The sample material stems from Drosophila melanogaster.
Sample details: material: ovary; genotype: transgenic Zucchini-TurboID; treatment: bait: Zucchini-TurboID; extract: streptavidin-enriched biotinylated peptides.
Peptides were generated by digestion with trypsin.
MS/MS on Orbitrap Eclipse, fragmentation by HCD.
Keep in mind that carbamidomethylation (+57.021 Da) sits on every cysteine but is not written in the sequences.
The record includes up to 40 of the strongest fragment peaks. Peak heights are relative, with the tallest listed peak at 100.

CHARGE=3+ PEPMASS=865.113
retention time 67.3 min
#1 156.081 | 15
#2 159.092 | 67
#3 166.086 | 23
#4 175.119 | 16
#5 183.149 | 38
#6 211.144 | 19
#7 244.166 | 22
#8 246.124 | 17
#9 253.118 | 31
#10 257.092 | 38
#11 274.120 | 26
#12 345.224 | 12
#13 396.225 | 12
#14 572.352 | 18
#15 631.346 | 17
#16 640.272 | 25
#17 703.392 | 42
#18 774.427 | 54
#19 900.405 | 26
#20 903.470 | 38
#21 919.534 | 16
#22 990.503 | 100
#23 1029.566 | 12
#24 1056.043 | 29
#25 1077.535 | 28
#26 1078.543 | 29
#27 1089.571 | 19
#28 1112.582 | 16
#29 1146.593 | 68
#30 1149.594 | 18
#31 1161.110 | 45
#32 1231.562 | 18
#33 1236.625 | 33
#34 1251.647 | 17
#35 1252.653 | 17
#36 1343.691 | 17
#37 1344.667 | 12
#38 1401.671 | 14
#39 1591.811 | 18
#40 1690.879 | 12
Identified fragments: imm W 159.092; y2 253.118; y11 M+1 1078.543; y11 1077.535; b2 274.120; y6 640.272; y1 166.086; b11 M+1 1252.653; a2 246.124; b11 1251.647; internal PLGTYV 631.346
Match: WSPLGTYVVTFHKPGVAIWGGSSF
Match probability: 90%
Modified residues: none
Formula: C126H177N29O31
Monoisotopic mass: 2592.3165 Da
Intensity explained: 27%
Backbone bonds with an ion: 6 of 23
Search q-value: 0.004
From protein: Eukaryotic translation initiation factor 3 subunit B (eIF3b, Q0E940)
Residues: 218-241
Peptide ends: one end was not made by the enzyme